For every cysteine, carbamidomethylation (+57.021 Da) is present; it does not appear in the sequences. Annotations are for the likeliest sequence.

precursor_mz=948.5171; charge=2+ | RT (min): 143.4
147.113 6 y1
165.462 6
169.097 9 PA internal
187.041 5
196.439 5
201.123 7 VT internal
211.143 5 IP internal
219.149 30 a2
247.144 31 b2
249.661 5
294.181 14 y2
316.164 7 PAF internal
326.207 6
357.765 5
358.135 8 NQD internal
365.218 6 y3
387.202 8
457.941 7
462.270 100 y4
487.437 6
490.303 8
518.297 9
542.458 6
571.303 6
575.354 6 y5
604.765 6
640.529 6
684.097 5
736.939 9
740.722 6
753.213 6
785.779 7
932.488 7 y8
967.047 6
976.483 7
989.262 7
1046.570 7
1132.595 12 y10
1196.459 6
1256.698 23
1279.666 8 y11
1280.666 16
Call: VFVTGLFSLNQDIPAFK
Chance of being right: 99%
Calculated monoisotopic mass: 1895.0193 Da
Precursor mass error: +0.2 ppm
Matched intensity: 57%
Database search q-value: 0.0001
Measured neutral mass: 1895.020 Da
Residues the ladder does not order: V1-F2, V3-L6, S8-L9, N10-D12

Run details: Species sampled: Sparus aurata. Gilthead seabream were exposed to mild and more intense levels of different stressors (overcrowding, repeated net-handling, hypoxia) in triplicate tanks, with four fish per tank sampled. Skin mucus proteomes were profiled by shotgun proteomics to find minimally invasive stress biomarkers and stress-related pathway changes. Sample conditions: material: skin mucus; treatment: hypoxia. Enzymatic digestion was performed using trypsin. The instrument used was Q Exactive.